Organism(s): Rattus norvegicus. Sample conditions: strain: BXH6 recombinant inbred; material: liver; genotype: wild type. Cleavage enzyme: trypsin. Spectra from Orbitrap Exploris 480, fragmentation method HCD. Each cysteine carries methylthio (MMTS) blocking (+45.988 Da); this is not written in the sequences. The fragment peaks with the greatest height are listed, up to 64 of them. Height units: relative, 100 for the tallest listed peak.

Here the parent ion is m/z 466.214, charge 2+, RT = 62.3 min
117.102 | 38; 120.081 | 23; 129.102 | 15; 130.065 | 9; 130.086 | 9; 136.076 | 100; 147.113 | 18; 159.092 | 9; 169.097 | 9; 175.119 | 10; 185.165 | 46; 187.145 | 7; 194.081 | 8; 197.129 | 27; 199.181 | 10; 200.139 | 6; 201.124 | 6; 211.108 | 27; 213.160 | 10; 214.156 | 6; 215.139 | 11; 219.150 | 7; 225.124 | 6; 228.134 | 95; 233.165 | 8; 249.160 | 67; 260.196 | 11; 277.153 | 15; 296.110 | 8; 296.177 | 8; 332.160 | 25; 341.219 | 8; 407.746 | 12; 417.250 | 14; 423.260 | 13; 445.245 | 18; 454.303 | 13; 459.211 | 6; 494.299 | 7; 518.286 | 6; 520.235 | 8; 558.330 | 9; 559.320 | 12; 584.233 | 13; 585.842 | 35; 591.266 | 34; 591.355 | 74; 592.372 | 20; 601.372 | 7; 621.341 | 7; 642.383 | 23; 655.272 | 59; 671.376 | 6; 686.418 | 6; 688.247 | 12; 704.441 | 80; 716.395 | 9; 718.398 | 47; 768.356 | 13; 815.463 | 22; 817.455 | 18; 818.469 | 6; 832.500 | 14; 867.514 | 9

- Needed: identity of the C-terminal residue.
  It is arginine (R).

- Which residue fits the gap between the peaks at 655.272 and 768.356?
  Subtraction gives 113.084, which matches the residue mass of leucine or isoleucine (L/I) (113.084).

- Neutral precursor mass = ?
  The neutral mass is 930.413 Da, from (m/z − 1.00728) × 2.

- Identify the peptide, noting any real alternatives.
  YLACLM[Oxidation]R, probability 99%

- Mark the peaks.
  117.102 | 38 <?>; 120.081 | 23 <?>; 129.102 | 15 <?>; 130.065 | 9 <?>; 130.086 | 9 <?>; 136.076 | 100 <immonium Y>; 147.113 | 18 <?>; 159.092 | 9 <?>; 169.097 | 9 <?>; 175.119 | 10 <y1>; 185.165 | 46 <?>; 187.145 | 7 <?>; 194.081 | 8 <?>; 197.129 | 27 <?>; 199.181 | 10 <?>; 200.139 | 6 <?>; 201.124 | 6 <?>; 211.108 | 27 <?>; 213.160 | 10 <?>; 214.156 | 6 <?>; 215.139 | 11 <?>; 219.150 | 7 <?>; 225.124 | 6 <?>; 228.134 | 95 <?>; 233.165 | 8 <?>; 249.160 | 67 <a2>; 260.196 | 11 <?>; 277.153 | 15 <b2>; 296.110 | 8 <?>; 296.177 | 8 <?>; 332.160 | 25 <?>; 341.219 | 8 <?>; 407.746 | 12 <?>; 417.250 | 14 <?>; 423.260 | 13 <?>; 445.245 | 18 <?>; 454.303 | 13 <?>; 459.211 | 6 <?>; 494.299 | 7 <?>; 518.286 | 6 <?>; 520.235 | 8 <y4-CH4SO>; 558.330 | 9 <?>; 559.320 | 12 <?>; 584.233 | 13 <y4>; 585.842 | 35 <?>; 591.266 | 34 <?>; 591.355 | 74 <?>; 592.372 | 20 <?>; 601.372 | 7 <?>; 621.341 | 7 <?>; 642.383 | 23 <?>; 655.272 | 59 <y5>; 671.376 | 6 <?>; 686.418 | 6 <?>; 688.247 | 12 <?>; 704.441 | 80 <?>; 716.395 | 9 <?>; 718.398 | 47 <?>; 768.356 | 13 <y6>; 815.463 | 22 <?>; 817.455 | 18 <?>; 818.469 | 6 <?>; 832.500 | 14 <?>; 867.514 | 9 <?>

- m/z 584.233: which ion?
  The ion y4 accounts for m/z 584.233: the last 4 residues (CLMR), charge 1+.